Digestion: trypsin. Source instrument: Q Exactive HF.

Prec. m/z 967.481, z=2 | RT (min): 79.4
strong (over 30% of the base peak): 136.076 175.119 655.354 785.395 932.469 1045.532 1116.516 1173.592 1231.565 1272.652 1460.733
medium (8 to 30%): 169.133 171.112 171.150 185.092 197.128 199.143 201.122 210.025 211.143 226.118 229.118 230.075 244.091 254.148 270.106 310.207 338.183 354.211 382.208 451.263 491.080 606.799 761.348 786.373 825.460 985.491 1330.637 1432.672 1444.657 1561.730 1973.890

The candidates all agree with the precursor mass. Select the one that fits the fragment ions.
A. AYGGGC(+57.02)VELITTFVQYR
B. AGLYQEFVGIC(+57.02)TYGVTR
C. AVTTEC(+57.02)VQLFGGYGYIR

Option C, AVTTEC(+57.02)VQLFGGYGYIR. Compare the matched b and y ions: 2 for A, 2 for B and 10 for C.

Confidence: 0.99
Peak labels: 785.395 y7 | 932.469 y8 | 1173.592 y10 | 1045.532 y9 | 175.119 y1 | 1272.652 y11 | 136.076 immonium Y | 1432.672 y12 | 1561.730 y13 | 171.112 b2 | 451.263 y3 | 201.122 VT internal | 761.348 b7 | 254.148 b3-H2O